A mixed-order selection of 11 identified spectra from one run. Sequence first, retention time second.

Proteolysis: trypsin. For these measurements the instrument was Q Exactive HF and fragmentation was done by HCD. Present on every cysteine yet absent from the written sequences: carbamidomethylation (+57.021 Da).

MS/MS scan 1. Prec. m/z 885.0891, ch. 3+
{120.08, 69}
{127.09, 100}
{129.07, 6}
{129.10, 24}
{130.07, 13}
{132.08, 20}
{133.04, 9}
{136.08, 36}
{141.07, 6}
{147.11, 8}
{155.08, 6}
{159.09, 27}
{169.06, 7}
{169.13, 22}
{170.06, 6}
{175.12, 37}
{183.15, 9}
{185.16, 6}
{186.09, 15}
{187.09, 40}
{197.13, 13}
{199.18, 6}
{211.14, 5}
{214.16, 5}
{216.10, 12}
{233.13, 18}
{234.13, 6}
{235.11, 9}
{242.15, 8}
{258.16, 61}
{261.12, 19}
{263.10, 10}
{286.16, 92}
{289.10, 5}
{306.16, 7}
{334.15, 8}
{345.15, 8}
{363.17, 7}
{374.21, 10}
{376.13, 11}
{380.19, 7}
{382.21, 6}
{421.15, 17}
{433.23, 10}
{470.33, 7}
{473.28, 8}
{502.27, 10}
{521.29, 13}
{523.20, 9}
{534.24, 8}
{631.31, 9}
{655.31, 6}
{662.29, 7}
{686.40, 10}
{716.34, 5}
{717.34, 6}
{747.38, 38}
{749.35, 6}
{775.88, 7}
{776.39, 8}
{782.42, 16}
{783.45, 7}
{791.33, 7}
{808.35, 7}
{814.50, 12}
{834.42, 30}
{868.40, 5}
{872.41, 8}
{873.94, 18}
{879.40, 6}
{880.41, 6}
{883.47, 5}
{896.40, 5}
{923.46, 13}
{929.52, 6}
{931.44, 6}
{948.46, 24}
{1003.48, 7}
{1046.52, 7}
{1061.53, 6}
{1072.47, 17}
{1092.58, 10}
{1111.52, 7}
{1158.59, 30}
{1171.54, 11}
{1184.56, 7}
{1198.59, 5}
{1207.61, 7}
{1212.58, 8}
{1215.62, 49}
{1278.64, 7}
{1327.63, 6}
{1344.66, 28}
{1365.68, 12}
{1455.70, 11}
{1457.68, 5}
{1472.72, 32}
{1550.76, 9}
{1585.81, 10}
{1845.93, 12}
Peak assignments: y1 175.12, y4 521.29, y6 747.38, y7 834.42, y8 948.46, y10 1158.59, y11 1215.62, y12 1344.66, y13 1472.72, y14 1585.81, y16 1845.93, y16^2 923.46, y17^2 1003.48, y20^2 1184.56, b2 286.16, b3 433.23, b6 808.35, y8-NH3 931.44, y11-NH3 1198.59, y12-NH3 1327.63, y13-NH3 1455.70, a2 258.16, GP-CO internal 127.09, GP internal 155.08, PL-CO internal 183.15, PL internal 211.14, IQ-CO internal 214.16, SQ internal 216.10, PY-CO internal 233.13, FS internal 235.11, IQ internal 242.15, PY internal 261.12, QC internal 289.10, FSQ-H2O internal 345.15, FSQ internal 363.17, PYI internal 374.21, SQC internal 376.13, GPLN internal 382.21, CPY internal 421.15, PYIQ internal 502.27, FSQC internal 523.20, CPYI internal 534.24, PYIQE internal 631.31, immonium F 120.08, immonium C(cam) 133.04, immonium Y 136.08, immonium W 159.09
Call: VWFSQCPYIQEGPLNSPESMKR
Est. probability: 98%
Also possible: n/a
tR = 35.0 min

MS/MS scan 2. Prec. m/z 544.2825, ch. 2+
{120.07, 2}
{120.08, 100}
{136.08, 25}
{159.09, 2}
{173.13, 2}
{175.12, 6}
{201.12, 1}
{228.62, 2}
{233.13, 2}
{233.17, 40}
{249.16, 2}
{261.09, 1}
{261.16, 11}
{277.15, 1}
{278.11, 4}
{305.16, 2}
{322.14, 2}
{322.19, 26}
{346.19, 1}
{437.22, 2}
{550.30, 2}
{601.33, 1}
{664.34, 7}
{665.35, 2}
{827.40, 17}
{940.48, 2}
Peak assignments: y1 175.12, y2 322.19, y3 437.22, y4 550.30, y5 664.34, y6 827.40, y7 940.48, b2 261.16, y2-NH3 305.16, a2 233.17, LY-CO internal 249.16, LY internal 277.15, YN internal 278.11, immonium F 120.08, immonium Y 136.08
Call: FLYNIDFR
Est. probability: 99%
Also possible: n/a
tR = 36.2 min

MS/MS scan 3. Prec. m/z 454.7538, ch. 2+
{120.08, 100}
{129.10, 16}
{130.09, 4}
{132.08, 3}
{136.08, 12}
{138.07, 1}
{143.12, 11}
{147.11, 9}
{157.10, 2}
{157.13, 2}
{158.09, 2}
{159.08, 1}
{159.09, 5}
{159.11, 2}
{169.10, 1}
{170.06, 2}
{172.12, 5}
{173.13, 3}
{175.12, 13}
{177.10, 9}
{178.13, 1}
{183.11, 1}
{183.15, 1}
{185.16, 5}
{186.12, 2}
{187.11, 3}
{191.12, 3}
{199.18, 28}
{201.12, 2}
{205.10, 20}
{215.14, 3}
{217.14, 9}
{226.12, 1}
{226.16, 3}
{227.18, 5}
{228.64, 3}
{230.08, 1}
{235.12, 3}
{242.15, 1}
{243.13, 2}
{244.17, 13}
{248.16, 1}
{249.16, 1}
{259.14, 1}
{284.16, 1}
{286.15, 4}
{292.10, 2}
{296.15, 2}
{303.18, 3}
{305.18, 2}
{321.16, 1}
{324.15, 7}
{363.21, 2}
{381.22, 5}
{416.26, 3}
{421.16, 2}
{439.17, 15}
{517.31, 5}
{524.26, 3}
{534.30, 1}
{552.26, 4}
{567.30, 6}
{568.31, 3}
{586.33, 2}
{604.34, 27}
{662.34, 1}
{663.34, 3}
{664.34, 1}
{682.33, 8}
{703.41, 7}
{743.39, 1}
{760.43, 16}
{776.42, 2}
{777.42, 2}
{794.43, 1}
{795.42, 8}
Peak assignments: y1 147.11, y2 244.17, y3 381.22, y4 567.30, y5 682.33, y6 795.42, b2 227.18, y1-H2O 129.10, y1-NH3 130.09, y2-H2O 226.16, y3-H2O 363.21, a2 199.18, DWH internal 439.17, LDWH internal 552.26, immonium W 159.09
Call: ILDWHPK
Est. probability: 99%
Also possible: n/a
tR = 21.9 min

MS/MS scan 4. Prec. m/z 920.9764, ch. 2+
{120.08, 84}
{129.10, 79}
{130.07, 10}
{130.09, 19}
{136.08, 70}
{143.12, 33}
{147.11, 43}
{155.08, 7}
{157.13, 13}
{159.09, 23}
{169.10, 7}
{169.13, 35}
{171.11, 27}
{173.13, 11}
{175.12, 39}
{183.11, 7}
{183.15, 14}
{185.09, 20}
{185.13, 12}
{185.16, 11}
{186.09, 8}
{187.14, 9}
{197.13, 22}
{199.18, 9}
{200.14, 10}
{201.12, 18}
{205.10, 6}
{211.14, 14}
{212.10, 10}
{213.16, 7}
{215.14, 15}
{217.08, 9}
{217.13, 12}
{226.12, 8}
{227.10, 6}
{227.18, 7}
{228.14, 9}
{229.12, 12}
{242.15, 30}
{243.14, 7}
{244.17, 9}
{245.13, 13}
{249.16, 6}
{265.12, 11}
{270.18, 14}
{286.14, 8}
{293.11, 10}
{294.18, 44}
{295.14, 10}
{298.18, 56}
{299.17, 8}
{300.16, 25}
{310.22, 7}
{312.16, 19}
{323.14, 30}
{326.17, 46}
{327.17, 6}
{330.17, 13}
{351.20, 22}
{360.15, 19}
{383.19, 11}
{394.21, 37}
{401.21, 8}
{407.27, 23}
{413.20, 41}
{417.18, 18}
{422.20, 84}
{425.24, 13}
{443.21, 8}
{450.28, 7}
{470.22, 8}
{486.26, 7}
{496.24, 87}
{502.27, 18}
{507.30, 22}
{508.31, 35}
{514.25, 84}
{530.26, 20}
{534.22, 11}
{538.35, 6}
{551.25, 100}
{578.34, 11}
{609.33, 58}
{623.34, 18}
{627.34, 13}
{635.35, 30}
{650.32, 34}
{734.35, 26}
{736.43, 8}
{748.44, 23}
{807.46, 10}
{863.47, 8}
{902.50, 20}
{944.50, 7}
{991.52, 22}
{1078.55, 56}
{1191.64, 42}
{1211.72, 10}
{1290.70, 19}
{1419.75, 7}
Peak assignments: y1 147.11, y2 294.18, y3 351.20, y4 450.28, y5 507.30, y6 578.34, y7 635.35, y8 748.44, y9 863.47, y11 991.52, y12 1078.55, y13 1191.64, y14 1290.70, y15 1419.75, b3 323.14, b4 422.20, b5 551.25, b6 650.32, y1-H2O 129.10, y1-NH3 130.09, b5-NH3 534.22, a3 295.14, a4 394.21, GAG internal 186.09, AGV internal 228.14, IGA internal 242.15, GDI internal 286.14, IGAG internal 299.17, PVE internal 326.17, immonium F 120.08
Call: [Gln->pyro-Glu]-QNPVEVISAGDIGAGVGFK
Est. probability: 99%
Also possible: n/a
tR = 43.6 min

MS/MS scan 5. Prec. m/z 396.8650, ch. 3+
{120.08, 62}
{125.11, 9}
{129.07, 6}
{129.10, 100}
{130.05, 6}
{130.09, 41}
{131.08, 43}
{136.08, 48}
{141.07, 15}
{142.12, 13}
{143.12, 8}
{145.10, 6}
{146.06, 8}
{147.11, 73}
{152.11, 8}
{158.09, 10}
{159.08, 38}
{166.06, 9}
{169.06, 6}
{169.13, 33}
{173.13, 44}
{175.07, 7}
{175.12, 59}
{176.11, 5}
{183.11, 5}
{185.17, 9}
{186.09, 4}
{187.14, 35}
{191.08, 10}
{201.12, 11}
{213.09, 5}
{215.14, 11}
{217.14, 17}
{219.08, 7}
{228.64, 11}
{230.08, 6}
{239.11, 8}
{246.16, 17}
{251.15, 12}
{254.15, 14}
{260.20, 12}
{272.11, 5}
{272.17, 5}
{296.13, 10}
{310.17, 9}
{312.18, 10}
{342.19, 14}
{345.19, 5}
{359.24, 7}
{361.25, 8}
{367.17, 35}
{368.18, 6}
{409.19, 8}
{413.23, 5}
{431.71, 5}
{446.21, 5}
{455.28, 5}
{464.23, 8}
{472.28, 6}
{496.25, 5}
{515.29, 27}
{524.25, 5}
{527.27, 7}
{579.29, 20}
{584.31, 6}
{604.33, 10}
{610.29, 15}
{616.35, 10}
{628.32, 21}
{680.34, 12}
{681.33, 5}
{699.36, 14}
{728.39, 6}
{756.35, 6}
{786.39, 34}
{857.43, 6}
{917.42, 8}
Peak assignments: y1 175.12, y2 312.18, y3 413.23, y4 527.27, y5 628.32, y6 699.36, y7 786.39, y8 917.42, b2 159.08, b3 272.17, y1-NH3 158.09, b2-H2O 141.07, b3-H2O 254.15, a2 131.08
Call: ASIMSATNTHR
Est. probability: 99%
Also possible: n/a
tR = 14.4 min

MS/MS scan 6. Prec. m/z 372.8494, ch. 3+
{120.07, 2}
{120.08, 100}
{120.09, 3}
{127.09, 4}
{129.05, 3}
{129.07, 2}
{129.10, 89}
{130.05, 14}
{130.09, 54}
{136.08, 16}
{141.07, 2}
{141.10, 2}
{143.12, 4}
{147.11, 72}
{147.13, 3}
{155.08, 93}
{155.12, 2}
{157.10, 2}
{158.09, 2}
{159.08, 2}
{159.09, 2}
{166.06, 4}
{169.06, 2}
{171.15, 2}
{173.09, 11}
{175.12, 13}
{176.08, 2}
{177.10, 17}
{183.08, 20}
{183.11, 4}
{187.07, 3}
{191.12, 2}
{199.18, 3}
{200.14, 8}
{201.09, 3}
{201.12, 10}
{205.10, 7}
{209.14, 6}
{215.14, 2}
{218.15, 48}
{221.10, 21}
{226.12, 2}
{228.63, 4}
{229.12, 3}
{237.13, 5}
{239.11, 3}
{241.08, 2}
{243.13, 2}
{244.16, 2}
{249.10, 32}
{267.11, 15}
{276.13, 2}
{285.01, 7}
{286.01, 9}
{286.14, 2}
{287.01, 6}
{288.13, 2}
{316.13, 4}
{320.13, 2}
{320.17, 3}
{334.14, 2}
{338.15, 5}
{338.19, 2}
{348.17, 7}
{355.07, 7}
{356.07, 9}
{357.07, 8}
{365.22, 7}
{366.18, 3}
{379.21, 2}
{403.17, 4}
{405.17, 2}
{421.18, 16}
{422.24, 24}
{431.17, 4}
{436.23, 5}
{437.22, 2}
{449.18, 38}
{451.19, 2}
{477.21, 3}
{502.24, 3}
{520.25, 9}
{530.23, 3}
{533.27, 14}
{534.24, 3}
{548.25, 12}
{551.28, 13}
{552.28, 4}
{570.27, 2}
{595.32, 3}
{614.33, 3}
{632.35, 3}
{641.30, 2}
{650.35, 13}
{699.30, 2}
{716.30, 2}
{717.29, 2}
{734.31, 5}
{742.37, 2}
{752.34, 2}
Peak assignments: y1 147.11, y2 218.15, y3 365.22, y3^2 183.11, y4 422.24, y5 551.28, y6 650.35, b2 201.09, y1-H2O 129.10, y1-NH3 130.09, y2-H2O 200.14, y2-NH3 201.12, y5-H2O 533.27, y6-H2O 632.35, b2-H2O 183.08, b4-H2O 449.18, b5-H2O 548.25, b7-H2O 734.31, a2 173.09, EG-CO internal 159.08, EG-H2O internal 169.06, GF-CO internal 177.10, EG internal 187.07, GF internal 205.10, VE internal 229.12, EH-CO internal 239.11, EH-H2O internal 249.10, EH internal 267.11, GFA internal 276.13, VEG internal 286.14, EGF-H2O internal 316.13, EGF internal 334.14, AEH internal 338.15, EHV-H2O internal 348.17, EHV internal 366.18, EGFA internal 405.17, immonium F 120.08
Call: EAEHVEGFAK
Est. probability: 99%
Also possible: n/a
tR = 14.6 min

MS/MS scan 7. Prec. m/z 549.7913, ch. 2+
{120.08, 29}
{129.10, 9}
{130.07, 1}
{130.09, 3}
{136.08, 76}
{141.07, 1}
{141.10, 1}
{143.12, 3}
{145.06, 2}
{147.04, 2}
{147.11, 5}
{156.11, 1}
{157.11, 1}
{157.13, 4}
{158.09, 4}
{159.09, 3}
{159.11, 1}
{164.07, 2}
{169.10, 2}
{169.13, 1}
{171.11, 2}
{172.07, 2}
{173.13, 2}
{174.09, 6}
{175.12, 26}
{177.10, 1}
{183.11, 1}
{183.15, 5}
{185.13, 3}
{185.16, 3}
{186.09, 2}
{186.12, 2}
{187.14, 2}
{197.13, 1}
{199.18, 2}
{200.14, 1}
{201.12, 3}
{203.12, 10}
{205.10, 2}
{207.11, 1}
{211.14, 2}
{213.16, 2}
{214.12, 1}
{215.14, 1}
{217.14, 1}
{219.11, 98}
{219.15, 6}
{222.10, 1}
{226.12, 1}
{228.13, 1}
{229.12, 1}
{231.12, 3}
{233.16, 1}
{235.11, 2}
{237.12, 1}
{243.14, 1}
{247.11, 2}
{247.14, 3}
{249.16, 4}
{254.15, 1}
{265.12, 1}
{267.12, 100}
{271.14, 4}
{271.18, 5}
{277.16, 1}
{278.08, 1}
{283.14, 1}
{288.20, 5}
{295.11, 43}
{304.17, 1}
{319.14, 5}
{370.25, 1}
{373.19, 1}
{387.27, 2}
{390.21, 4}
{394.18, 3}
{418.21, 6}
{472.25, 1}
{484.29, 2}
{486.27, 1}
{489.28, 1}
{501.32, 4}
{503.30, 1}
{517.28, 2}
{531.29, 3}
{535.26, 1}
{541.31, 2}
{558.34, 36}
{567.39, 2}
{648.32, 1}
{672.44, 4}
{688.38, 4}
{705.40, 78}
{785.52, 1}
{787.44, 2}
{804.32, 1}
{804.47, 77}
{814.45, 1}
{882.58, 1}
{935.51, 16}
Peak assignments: y1 175.12, y2 288.20, y3 387.27, y4 501.32, y5 558.34, y6 705.40, y7 804.47, y8 935.51, b2 295.11, b3 394.18, y1-H2O 157.11, y1-NH3 158.09, y2-NH3 271.18, y3-NH3 370.25, y4-NH3 484.29, y5-NH3 541.31, y6-NH3 688.38, y7-NH3 787.44, a2 267.12, GN internal 172.07, FG-CO internal 177.10, VL-CO internal 185.16, NV-CO internal 186.12, MV-CO internal 203.12, FG internal 205.10, VL internal 213.16, NV internal 214.12, VF-CO internal 219.15, MV internal 231.12, VF internal 247.14, GNV internal 271.14, VFG internal 304.17, FGN internal 319.14, VFGN internal 418.21, immonium F 120.08, immonium Y 136.08
Call: YMVFGNVLR
Est. probability: 99%
Also possible: n/a
tR = 35.6 min

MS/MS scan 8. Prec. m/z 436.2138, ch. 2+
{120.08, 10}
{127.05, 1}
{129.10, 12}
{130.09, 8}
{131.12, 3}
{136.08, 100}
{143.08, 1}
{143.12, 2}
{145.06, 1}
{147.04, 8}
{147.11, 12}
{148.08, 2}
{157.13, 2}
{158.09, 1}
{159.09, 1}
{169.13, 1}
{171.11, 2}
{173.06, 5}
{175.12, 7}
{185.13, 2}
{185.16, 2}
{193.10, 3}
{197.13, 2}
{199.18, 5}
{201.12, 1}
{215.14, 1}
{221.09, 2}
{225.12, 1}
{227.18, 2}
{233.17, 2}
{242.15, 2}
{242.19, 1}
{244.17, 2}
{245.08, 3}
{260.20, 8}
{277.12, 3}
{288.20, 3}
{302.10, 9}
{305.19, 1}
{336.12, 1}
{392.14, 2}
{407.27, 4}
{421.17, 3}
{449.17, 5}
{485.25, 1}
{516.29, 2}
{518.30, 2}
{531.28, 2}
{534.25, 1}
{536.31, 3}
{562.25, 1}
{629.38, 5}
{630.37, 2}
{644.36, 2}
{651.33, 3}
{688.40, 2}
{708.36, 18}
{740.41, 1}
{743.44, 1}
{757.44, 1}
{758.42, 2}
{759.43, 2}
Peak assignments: y1 147.11, y2 260.20, y3 407.27, y4 536.31, y5 651.33, y6 708.36, b2 221.09, b3 336.12, y1-H2O 129.10, y1-NH3 130.09, y2-H2O 242.19, y4-H2O 518.30, a2 193.10, GD-CO internal 145.06, GD internal 173.06, DE internal 245.08, EF internal 277.12, GDE internal 302.10, DEF internal 392.14, GDEF internal 449.17, immonium F 120.08, immonium Y 136.08
Call: YGDEFLK
Est. probability: 99%
Also possible: n/a
tR = 23.3 min

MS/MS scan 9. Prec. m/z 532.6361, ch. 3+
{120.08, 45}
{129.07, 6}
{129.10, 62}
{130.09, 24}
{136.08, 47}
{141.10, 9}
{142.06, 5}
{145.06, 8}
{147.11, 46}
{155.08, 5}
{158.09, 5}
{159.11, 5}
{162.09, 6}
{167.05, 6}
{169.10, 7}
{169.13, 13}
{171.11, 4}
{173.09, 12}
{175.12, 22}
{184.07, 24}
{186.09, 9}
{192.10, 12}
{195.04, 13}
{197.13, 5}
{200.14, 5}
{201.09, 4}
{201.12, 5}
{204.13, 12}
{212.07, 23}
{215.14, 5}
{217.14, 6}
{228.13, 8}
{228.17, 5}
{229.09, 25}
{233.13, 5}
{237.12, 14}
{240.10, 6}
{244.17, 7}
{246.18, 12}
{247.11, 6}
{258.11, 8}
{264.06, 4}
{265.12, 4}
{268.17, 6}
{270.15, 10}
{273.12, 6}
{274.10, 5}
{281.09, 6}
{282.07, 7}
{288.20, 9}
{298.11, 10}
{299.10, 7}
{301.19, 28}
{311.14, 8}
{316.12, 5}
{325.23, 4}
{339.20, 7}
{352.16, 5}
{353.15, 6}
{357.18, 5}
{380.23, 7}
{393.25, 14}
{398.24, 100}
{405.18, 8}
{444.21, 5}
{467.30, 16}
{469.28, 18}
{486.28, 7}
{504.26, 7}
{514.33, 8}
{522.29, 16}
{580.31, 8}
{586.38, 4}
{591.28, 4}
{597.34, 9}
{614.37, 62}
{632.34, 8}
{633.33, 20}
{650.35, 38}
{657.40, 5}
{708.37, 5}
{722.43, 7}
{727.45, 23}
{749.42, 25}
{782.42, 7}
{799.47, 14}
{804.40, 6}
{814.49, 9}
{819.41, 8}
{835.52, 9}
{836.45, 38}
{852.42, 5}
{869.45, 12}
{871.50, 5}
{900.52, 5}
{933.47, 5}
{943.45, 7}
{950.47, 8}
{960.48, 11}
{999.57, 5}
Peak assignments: y1 147.11, y2 204.13, y3 301.19, y4 398.24, y5 469.28, y6 597.34, y8 782.42, y9 869.45, b3 325.23, b5 467.30, b6 614.37, b7 727.45, b8 814.49, b10 999.57, y1-H2O 129.10, y1-NH3 130.09, y4-H2O 380.23, y6-NH3 580.31, y7-NH3 708.37, y9-NH3 852.42, a6 586.38, PVA internal 268.17, SGQ internal 273.12, PVAA internal 339.20, immonium F 120.08
Call: KPVAAFISGQQAPPGK
Est. probability: 99%
Also possible: n/a
tR = 20.6 min

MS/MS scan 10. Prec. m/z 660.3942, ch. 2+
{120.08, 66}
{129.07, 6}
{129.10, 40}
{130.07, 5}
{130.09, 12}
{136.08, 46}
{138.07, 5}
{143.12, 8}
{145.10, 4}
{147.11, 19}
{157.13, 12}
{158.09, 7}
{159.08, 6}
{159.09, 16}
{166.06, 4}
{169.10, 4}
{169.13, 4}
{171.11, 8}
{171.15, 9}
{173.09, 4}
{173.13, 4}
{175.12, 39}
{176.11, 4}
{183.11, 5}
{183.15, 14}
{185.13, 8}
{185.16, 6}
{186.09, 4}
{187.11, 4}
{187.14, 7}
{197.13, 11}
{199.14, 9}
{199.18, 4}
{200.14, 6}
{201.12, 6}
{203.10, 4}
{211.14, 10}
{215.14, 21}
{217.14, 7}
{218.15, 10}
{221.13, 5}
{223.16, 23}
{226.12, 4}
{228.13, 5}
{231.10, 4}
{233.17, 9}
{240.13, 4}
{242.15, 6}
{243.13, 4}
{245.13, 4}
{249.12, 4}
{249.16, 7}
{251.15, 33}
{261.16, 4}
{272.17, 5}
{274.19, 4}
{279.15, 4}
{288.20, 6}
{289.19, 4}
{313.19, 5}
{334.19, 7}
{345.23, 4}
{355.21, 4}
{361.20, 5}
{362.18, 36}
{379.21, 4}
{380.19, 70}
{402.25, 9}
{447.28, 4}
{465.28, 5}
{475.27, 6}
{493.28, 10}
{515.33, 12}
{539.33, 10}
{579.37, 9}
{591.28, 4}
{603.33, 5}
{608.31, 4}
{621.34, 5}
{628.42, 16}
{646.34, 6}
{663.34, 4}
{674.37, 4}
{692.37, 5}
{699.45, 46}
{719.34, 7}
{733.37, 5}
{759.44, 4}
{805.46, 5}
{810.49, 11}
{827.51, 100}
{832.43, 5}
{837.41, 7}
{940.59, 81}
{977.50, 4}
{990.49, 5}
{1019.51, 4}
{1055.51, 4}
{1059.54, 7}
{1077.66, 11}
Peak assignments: y1 175.12, y2 274.19, y3 402.25, y4 515.33, y5 628.42, y6 699.45, y7 827.51, y8 940.59, y9 1077.66, y9^2 539.33, b2 243.13, b3 380.19, b4 493.28, b5 621.34, b6 692.37, b7 805.46, y1-NH3 158.09, y7-NH3 810.49, b3-H2O 362.18, b4-H2O 475.27, b5-H2O 603.33, b6-H2O 674.37, a2 215.14, a4 465.28, AL-CO internal 157.13, AL internal 185.13, QV-CO internal 200.14, LH-CO internal 223.16, QV internal 228.13, LQ internal 242.15, LH internal 251.15, LQA internal 313.19, HLQ internal 379.21
Call: ELHLQALIQVR
Est. probability: 99%
Also possible: n/a
tR = 33.6 min

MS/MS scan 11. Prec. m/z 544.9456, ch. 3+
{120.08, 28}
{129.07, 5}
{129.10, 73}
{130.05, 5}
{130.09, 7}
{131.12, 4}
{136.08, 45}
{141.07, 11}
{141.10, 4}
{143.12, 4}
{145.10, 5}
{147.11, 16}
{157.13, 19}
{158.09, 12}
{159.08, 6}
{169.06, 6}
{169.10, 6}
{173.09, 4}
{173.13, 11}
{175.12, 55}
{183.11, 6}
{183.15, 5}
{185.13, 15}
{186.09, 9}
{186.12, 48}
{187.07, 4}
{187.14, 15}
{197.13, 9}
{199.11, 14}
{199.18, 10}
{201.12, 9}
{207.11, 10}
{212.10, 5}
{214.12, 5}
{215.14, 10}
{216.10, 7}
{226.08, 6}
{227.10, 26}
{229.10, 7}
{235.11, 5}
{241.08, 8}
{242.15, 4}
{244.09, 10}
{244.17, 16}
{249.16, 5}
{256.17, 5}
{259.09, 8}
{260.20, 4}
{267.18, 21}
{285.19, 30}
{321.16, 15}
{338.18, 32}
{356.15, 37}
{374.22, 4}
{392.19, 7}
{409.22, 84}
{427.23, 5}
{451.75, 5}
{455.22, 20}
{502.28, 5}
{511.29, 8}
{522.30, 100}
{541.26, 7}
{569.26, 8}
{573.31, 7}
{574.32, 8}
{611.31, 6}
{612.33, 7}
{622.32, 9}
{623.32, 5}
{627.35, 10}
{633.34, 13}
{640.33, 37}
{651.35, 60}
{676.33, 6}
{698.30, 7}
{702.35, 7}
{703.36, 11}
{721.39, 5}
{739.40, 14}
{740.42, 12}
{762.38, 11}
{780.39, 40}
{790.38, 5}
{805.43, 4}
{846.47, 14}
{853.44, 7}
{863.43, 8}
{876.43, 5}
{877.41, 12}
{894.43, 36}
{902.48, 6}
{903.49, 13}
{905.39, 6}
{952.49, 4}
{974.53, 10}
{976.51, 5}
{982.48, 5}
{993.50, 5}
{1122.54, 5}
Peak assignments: y1 175.12, y2 338.18, y3 409.22, y4 522.30, y5 651.35, y6 780.39, y7 894.43, y8 993.50, y9 1122.54, b2 186.12, b3 285.19, b5 511.29, b6 640.33, b7 739.40, b8 853.44, b8^2 427.23, b9 982.48, y1-NH3 158.09, y2-NH3 321.16, y3-NH3 392.19, y5-H2O 633.34, y6-H2O 762.38, y7-H2O 876.43, y7-NH3 877.41, b2-NH3 169.10, b3-H2O 267.18, b4-NH3^2 183.11, b6-H2O 622.32, b7-H2O 721.39, a6 612.33, LA-CO internal 157.13, LA internal 185.13, VP internal 197.13, PE-CO internal 199.11, AY-CO internal 207.11, VN internal 214.12, NE-CO internal 216.10, NE-H2O internal 226.08, PE internal 227.10, AY internal 235.11, EE-H2O internal 241.08, NE internal 244.09, EE internal 259.09, PEE internal 356.15, VPEE internal 455.22, PEEVN internal 569.26, PEEVNE internal 698.30, immonium Y 136.08
Call: GKVPEEVNEELAYR
Est. probability: 99%
Also possible: n/a
tR = 22.8 min